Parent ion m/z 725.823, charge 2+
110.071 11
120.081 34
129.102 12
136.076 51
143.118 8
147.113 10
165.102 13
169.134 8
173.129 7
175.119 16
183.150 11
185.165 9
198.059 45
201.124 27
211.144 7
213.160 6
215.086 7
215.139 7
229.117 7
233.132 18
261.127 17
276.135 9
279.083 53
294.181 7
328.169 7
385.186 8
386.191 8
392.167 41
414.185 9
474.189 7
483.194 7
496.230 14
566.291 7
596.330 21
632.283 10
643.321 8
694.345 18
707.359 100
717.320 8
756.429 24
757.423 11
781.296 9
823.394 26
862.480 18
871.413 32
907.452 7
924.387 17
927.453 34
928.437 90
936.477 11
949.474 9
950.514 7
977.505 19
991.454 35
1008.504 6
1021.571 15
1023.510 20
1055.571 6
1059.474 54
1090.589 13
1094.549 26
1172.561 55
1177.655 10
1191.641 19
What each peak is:
| m/z | ion |
|---|---|
| 175.12 | y1 |
| 643.32 | y5 |
| 871.41 | y7 |
| 928.44 | y8 |
| 1059.47 | y9 |
| 1172.56 | y10 |
| 279.08 | b2 |
| 392.17 | b3 |
| 215.09 | b2-CH4SO |
| 328.17 | b3-CH4SO |
| 120.08 | Imm-F |
| 136.08 | Imm-Y |
Likeliest peptide: MM[Oxidation]LMGPMTGFYR, weak, 50%; or M[Oxidation]MLMGPMTGFYR, weak, 50%

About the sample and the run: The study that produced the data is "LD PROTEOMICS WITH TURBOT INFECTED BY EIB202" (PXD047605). The sample derives from Scophthalmus maximus. Recorded for this sample: material: liver lipid droplets; time: 48 hours post-injection; treatment: PBS injection (control). The proteins were cleaved with trypsin. These are HCD spectra acquired on Q Exactive HF.